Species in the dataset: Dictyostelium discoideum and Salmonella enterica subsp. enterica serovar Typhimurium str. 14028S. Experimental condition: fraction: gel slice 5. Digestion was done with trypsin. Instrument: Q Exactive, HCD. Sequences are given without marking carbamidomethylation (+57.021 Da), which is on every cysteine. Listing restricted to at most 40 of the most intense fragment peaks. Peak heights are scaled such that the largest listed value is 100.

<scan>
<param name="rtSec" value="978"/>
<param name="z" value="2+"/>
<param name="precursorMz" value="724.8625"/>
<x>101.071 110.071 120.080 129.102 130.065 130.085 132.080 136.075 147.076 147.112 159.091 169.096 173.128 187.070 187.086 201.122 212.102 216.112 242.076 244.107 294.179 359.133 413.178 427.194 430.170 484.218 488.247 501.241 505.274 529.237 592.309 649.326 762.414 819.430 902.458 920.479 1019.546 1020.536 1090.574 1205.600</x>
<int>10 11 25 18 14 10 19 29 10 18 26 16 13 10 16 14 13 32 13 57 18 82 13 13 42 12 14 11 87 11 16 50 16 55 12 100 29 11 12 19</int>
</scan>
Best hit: GWDAVTGLGSPNFK (confidence 0.99)
Molecular formula: C66H97N17O20
Matched intensity: 80%
Species: Dictyostelium discoideum
Observed mass: 1447.710 Da
Order not fixed by the main ion series: G1-W2, P11-N12
Peak assignments: 120.080: imm(F) | 129.102: y1-H2O | 130.085: y1-NH3 | 147.112: y1 | 159.091: imm(W) | 173.128: int. VT-CO | 187.070: int. DA | 201.122: int. VT | 212.102: int. PN | 216.112: a2 | 244.107: b2 | 294.179: y2 | 359.133: b3 | 430.170: b4 | 488.247: y4-NH3 | 501.241: a5 | 505.274: y4 | 529.237: b5 | 592.309: y5 | 649.326: y6 | 762.414: y7 | 819.430: y8 | 920.479: y9 | 1019.546: y10 | 1090.574: y11 | 1205.600: y12